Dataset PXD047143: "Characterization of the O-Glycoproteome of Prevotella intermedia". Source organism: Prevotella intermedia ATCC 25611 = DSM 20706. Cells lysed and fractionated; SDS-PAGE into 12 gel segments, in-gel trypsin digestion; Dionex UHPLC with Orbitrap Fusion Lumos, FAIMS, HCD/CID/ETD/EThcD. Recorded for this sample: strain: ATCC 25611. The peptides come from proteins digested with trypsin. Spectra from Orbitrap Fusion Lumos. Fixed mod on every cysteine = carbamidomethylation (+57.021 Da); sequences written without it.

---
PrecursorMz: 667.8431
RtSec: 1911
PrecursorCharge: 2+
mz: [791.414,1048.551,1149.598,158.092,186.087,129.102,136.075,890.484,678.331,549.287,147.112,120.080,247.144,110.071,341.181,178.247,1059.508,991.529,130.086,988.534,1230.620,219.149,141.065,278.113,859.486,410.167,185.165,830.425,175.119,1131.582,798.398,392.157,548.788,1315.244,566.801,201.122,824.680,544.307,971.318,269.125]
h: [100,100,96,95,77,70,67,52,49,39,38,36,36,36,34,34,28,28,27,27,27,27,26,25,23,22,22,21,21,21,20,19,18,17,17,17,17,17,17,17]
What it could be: {"NATGTVIESSLDK": 0.99}
Mods: none; Molecular formula: C55H95N15O23; Theoretical neutral mass: 1333.6725 Da; Error: -0.7 ppm; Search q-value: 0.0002; Source protein: Translation initiation factor IF-2 (infB, A0A2D3LIT6); Location: 638-650; Measured neutral mass: 1333.672 Da; Order not shown by the fragments: N1-A2, S9-D12
Identified fragments:
147.112,y1
549.287,y5
678.331,y6
791.414,y7
890.484,y8
991.529,y9
1048.551,y10
1149.598,y11
186.087,b2
129.102,y1-18
130.086,y1-17
1131.582,y11-18
269.125,b3-18
158.092,a2
201.122,internal TV